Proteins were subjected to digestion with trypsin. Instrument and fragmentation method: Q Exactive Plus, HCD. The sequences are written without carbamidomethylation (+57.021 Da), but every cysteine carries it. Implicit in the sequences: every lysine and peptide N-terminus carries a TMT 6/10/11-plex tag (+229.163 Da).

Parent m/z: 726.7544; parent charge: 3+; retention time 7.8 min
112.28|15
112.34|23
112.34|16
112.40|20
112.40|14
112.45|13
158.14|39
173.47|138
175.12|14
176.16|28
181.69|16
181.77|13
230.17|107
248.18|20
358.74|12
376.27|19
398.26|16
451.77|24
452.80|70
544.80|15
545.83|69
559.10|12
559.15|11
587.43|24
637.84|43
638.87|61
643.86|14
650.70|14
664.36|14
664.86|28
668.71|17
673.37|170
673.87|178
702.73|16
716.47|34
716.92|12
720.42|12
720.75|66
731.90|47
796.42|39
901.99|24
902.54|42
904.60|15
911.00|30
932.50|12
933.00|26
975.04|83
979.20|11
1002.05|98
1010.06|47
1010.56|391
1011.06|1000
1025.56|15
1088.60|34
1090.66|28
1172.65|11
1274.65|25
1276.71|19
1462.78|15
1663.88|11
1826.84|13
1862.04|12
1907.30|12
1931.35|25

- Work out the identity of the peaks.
  * 376.27 = y1
* 904.60 = y4
* 452.80 = y4++
* 1090.66 = y6
* 545.83 = y6++
* 1276.71 = y8
* 638.87 = y8++
* 1462.78 = y10
* 731.90 = y10++
* 796.42 = y11++
* 587.43 = b1
* 716.47 = b2
* 358.74 = b2++
* 902.54 = b4
* 451.77 = b4++
* 1088.60 = b6
* 544.80 = b6++
* 1274.65 = b8
* 637.84 = b8++
* 901.99 = b11++
* 720.75 = precursor-H2O+++
* 230.17 = cleaved tag

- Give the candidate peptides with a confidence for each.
  1. KEGEGEGEGNKK, firm

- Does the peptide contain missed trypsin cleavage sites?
  2 in total, after K1 and K11.

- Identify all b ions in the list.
  b1, b2, b4, b6, b8 and b11.